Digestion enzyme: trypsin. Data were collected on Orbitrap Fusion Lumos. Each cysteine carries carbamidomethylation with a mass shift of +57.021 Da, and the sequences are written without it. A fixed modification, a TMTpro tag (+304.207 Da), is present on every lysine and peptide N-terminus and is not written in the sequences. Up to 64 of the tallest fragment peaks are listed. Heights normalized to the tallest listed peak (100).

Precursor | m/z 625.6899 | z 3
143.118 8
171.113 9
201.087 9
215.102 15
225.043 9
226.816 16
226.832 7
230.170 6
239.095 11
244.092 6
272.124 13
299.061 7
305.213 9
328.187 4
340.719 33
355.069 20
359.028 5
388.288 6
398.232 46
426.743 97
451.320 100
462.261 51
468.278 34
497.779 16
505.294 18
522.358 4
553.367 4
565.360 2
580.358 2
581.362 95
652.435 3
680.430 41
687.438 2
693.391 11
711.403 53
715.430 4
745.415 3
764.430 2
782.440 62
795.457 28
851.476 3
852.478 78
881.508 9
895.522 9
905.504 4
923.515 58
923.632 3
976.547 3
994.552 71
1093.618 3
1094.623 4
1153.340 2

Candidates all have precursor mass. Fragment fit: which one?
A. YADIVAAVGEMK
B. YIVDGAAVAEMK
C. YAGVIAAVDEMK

B, sequence YIVDGAAVAEMK. Matched ions (b and y): 4 for A, 12 for B and 3 for C.

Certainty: high, 99%
Ion assignments: {"int AV-CO": 143.118, "int AV": 171.113, "int AE": 201.087, "int VD": 215.102, "int DGA": 244.092, "int VDG": 272.124, "intact tag": 305.213, "int IVD": 328.187, "y1": 451.320, "b1": 468.278, "a2": 553.367, "b2": 581.362, "a3": 652.435, "b3": 680.430, "y3-H2O": 693.391, "y3": 711.403, "y4-H2O": 764.430, "y4": 782.440, "b4": 795.457, "b5": 852.478, "y5": 881.508, "a6": 895.522, "b6-H2O": 905.504, "b6": 923.515, "b7-H2O": 976.547, "b7": 994.552, "b8": 1093.618, "b8 isotope": 1094.623}